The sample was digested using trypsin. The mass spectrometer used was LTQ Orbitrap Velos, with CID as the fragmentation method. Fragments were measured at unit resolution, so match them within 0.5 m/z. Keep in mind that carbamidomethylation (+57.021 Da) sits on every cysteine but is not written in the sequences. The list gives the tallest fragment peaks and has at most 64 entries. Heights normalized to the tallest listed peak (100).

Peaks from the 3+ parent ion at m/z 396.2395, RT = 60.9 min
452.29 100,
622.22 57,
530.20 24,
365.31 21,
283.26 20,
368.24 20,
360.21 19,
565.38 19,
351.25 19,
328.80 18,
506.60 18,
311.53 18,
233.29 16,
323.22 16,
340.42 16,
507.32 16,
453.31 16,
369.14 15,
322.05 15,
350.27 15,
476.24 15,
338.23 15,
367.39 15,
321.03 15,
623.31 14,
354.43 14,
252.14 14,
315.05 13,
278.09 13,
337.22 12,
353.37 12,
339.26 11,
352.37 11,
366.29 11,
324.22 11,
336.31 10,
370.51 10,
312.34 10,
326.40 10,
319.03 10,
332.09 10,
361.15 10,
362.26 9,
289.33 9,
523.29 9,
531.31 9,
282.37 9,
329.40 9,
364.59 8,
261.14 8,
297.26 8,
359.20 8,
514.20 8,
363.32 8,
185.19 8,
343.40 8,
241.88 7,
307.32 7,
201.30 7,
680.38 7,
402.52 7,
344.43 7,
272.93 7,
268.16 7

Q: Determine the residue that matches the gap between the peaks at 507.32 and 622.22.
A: The spacing of 114.90 matches aspartate (D), whose residue mass is 115.03.

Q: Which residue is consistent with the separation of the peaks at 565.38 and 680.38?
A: A residue mass of 115.03, that of aspartate (D), matches the observed gap of 115.00.

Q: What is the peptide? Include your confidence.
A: VK(+8)GDVDISLPK(+8) (confidence 99%)

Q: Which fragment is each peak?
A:
252.14  y2
283.26  y5++
359.20  b7-H2O++
365.31  y3
368.24  b7++
452.29  y4
453.31  y4 isotope
476.24  y9++
507.32  b5
565.38  y5
622.22  b6
623.31  b6 isotope
680.38  y6

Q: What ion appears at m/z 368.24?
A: mz=368.24; ion=b7++; description=the first 7 residues (VKGDVDI), charge 2+

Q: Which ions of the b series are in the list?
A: b5, b6 and b7.